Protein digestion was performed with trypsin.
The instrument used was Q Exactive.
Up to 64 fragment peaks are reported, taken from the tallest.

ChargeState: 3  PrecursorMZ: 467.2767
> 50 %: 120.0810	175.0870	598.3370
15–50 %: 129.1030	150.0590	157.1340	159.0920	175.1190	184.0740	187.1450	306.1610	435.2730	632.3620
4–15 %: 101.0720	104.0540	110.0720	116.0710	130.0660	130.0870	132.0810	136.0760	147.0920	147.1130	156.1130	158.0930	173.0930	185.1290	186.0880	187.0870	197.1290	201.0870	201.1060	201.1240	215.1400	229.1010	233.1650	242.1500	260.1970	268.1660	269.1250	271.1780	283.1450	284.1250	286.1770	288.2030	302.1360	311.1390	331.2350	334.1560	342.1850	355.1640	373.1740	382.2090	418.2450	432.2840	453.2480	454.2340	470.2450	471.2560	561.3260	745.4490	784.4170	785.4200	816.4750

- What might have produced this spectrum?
  NATLAIALAETALK (prob. 0.99)

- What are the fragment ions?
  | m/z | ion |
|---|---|
| 129.1030 | y1-H2O |
| 130.0870 | y1-NH3 |
| 147.1130 | y1 |
| 158.0930 | a2 |
| 186.0880 | b2 |
| 260.1970 | y2 |
| 268.1660 | internal-ATL-H2O |
| 269.1250 | b3-H2O |
| 284.1250 | internal-AET-H2O |
| 286.1770 | internal-ATL |
| 302.1360 | internal-AET |
| 331.2350 | y3 |
| 373.1740 | internal-AETA |
| 382.2090 | b4-H2O |
| 432.2840 | y4 |
| 453.2480 | b5-H2O |
| 454.2340 | b5-NH3 |
| 471.2560 | b5 |
| 561.3260 | y5 |
| 632.3620 | y6 |
| 745.4490 | y7 |

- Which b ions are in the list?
  b2 and b5.

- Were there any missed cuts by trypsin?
  Missed cleavages: none.

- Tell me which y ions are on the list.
  y1, y2, y3, y4, y5, y6 and y7.

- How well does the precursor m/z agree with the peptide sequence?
  The theoretical m/z is 467.2767, which gives an error of 0.0 ppm.